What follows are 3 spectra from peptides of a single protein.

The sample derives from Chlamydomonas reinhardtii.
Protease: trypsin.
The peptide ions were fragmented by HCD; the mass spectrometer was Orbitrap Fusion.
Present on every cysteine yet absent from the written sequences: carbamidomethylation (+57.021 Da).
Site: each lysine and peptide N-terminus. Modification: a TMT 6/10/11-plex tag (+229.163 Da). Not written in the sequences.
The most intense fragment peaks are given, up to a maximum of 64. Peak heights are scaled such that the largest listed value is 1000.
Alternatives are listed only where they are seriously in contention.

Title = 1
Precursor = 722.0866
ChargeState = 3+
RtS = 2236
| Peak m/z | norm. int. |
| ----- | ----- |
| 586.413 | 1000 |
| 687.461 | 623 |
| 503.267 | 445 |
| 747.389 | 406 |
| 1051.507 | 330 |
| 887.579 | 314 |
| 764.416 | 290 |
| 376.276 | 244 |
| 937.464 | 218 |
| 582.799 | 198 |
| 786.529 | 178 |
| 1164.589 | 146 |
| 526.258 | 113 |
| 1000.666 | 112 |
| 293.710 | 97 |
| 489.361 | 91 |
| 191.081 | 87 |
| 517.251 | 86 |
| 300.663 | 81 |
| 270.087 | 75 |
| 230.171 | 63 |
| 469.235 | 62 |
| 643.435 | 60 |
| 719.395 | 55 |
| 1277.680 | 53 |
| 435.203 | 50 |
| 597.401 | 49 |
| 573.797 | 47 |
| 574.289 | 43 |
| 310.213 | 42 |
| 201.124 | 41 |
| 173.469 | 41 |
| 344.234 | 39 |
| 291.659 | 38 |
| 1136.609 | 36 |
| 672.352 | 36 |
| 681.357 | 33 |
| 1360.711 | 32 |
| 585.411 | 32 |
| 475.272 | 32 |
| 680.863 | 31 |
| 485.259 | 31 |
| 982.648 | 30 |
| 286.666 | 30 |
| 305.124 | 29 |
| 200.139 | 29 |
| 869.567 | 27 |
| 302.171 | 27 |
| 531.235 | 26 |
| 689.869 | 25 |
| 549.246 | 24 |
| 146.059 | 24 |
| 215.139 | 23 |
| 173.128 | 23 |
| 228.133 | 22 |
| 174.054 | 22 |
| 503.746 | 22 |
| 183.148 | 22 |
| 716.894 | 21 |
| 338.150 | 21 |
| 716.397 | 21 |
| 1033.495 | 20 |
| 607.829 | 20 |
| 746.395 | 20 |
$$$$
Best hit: DGTPFW[Trp->Kynurenin]NLLTVTPIK (prob. 0.90)
Fragment assignments:
376.276  y1
489.361  y2
586.413  y3
293.710  y3 2+
687.461  y4
344.234  y4 2+
786.529  y5
887.579  y6
1000.666  y7
503.267  b3
747.389  b5
937.464  b6
1051.507  b7
1164.589  b8
1277.680  b9
869.567  y6-H2O
982.648  y7-H2O
485.259  b3-H2O
1033.495  b7-H2O
1360.711  b10-H2O
475.272  a3
719.395  a5
173.128  internal TV-CO
200.139  internal NL-CO
201.124  internal TV
215.139  internal LT
228.133  internal NL
302.171  internal TVT
305.124  internal W[Trp->Kynurenin]N
338.150  internal FW[Trp->Kynurenin]
435.203  internal PFW[Trp->Kynurenin]
549.246  internal PFW[Trp->Kynurenin]N
230.171  whole tag

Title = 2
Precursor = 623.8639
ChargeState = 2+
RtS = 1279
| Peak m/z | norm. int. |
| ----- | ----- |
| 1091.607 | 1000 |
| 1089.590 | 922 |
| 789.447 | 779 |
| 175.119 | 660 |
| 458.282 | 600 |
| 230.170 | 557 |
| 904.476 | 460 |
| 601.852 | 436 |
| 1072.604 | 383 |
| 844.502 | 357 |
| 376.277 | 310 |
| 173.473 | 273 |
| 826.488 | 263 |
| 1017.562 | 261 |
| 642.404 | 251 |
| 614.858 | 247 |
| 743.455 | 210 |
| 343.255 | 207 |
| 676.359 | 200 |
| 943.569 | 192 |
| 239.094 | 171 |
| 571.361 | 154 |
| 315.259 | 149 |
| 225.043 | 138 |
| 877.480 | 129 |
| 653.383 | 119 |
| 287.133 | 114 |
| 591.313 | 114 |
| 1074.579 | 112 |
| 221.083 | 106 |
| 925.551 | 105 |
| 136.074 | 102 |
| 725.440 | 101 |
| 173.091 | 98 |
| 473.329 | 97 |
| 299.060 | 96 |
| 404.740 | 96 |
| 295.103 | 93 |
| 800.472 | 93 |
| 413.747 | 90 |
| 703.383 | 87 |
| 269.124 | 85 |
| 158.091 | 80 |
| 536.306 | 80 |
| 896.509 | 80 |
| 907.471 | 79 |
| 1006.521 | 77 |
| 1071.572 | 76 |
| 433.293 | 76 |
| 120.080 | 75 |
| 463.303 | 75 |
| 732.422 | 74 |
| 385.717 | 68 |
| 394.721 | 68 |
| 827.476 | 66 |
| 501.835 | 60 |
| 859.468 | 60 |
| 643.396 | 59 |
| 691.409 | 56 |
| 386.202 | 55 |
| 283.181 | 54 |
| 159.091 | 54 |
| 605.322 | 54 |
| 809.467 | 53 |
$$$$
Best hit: LDLATTVER (prob. 0.99)
Fragment assignments:
175.119  y1
605.322  y5
676.359  y6
789.447  y7
904.476  y8
343.255  b1
458.282  b2
571.361  b3
642.404  b4
743.455  b5
844.502  b6
943.569  b7
1072.604  b8
158.091  y1-NH3
287.133  y2-NH3
386.202  y3-NH3
725.440  b5-H2O
826.488  b6-H2O
925.551  b7-H2O
315.259  a1
614.858  prec-H2O 2+
173.091  internal AT
230.170  whole tag

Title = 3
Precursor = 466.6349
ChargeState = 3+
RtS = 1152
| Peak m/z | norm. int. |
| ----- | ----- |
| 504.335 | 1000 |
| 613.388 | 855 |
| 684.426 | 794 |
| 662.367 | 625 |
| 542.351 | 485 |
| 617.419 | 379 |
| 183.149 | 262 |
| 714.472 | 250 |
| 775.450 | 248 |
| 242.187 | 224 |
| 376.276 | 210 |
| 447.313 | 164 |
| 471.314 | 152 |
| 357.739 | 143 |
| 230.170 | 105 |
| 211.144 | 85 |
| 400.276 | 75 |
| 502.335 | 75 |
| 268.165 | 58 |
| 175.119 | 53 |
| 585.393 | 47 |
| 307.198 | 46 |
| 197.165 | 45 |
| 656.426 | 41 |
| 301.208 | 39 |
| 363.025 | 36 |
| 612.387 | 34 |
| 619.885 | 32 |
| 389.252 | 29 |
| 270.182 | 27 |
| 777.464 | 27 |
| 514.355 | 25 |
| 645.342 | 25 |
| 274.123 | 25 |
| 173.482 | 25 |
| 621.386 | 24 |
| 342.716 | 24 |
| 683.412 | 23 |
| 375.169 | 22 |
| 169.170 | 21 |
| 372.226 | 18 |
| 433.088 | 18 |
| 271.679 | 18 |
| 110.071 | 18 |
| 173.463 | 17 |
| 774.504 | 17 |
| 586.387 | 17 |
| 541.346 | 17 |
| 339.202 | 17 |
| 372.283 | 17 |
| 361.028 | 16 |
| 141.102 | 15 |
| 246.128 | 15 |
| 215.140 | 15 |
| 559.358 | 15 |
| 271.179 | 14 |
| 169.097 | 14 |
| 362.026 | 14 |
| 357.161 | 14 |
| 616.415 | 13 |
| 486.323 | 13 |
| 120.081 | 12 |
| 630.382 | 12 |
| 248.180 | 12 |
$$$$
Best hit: AVAAAAPLGAK (prob. 0.99)
Fragment assignments:
376.276  y1
447.313  y2
504.335  y3
617.419  y4
714.472  y5
357.739  y5 2+
301.208  b1
400.276  b2
471.314  b3
542.351  b4
613.388  b5
684.426  b6
486.323  y3-H2O
372.283  a2
514.355  a4
585.393  a5
656.426  a6
141.102  internal AP-CO
169.097  internal AP
183.149  internal PL-CO
211.144  internal PL
268.165  internal PLG
339.202  internal APLG
230.170  whole tag

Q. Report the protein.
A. Phototropin (PHOT, Q8LPD9).

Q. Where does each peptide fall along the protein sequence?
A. DGTPFWNLLTVTPIK (93-107), AVAAAAPLGAK (177-187), LDLATTVER (202-210).

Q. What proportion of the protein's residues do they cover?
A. 35 of the 749 residues, or 5%.